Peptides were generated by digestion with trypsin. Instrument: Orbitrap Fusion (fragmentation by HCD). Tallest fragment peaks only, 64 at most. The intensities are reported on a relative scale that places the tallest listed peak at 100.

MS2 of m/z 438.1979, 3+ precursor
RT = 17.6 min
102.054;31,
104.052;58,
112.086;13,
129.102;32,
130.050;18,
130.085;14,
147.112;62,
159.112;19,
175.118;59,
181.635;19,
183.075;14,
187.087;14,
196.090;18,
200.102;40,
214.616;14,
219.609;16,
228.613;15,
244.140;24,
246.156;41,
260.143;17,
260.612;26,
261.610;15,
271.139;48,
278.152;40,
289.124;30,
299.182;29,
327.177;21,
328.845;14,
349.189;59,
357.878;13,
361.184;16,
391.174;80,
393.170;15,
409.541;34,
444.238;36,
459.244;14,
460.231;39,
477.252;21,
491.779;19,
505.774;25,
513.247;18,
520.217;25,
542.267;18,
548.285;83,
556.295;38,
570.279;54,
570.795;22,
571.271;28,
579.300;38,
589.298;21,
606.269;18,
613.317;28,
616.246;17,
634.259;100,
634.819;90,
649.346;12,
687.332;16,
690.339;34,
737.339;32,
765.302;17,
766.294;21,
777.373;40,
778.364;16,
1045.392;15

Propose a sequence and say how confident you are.
1) RSM(ox)EGGMAQAMK (prob. 0.99)

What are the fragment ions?
102.054 imm E, 104.052 imm M, 112.086 imm R-NH3, 129.102 y1-H2O, 130.085 y1-NH3, 147.112 y1, 187.087 b3-H2O^2, 196.090 b3^2, 244.140 b2, 260.143 y2-H2O, 260.612 b4^2, 271.139 int. AQA, 278.152 y2, 289.124 b5^2, 327.177 b3-CH4SO, 349.189 y3, 391.174 b3, 477.252 y4, 520.217 b4, 548.285 y5, 606.269 a6, 616.246 b6-H2O, 634.259 b6, 765.302 b7

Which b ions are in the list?
b2, b3, b4, b5, b6 and b7.